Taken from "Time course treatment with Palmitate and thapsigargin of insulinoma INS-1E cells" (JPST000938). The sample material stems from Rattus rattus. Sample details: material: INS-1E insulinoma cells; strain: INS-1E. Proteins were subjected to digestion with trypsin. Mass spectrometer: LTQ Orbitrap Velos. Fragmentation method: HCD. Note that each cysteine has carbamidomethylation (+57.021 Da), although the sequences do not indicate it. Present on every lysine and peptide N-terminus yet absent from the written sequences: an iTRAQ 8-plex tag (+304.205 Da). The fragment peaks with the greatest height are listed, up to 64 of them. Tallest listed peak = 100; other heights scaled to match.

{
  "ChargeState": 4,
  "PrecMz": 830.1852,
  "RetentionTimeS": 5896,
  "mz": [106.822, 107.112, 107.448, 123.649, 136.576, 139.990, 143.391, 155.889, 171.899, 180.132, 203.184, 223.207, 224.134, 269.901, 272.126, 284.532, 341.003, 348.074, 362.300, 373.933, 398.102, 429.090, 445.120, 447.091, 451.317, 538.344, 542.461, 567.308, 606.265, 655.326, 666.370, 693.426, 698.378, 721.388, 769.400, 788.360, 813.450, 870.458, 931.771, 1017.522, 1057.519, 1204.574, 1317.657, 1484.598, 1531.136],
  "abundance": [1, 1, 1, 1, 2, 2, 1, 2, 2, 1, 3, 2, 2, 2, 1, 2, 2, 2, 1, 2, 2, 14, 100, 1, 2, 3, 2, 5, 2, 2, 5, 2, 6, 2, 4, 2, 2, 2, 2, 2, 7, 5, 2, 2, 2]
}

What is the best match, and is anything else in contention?
FDVFEDFISPTTAAQTLLFTACSK
Match probability: 99%

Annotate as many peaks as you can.
451.317	y1
538.344	y2
567.308	b2
666.370	b3
698.378	y3
769.400	y4
813.450	b4
870.458	y5
1017.522	y6
1057.519	b6
1204.574	b7
1317.657	b8

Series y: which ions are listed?
y1, y2, y3, y4, y5 and y6.

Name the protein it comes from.
Importin 7 (Predicted), isoform CRA_c (Ipo7, A6I801, Rattus norvegicus), residues 380 to 403 (other genes whose proteins hold it: 1).

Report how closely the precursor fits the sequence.
We calculate m/z 830.1860, so the error is -1.0 ppm.